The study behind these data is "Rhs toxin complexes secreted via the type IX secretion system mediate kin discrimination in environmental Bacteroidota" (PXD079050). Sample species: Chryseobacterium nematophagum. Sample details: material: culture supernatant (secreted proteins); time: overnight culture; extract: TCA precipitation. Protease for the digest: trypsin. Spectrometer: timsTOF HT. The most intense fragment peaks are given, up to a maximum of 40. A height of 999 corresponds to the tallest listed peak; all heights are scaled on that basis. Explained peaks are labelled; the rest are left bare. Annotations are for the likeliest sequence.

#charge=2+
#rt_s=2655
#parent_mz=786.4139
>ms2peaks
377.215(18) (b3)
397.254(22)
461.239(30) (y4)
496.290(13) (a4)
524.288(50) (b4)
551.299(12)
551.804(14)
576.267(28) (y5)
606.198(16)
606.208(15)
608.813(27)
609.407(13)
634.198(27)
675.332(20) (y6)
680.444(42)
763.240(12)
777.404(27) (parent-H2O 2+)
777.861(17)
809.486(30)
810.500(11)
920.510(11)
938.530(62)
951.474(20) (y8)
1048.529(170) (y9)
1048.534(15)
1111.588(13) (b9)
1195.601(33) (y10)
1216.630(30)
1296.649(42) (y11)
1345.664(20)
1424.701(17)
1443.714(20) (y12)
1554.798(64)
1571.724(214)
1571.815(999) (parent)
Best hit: KFTFPYLVDEGQK
P(correct): 99%
Modifications: none | Chemical formula: C75H110N16O21 | Monoisotopic mass: 1570.8031 Da | Precursor mass error: +6.4 ppm | Cleavages seen: 8 of 12 | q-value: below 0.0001 | Precursor neutral mass: 1570.813 Da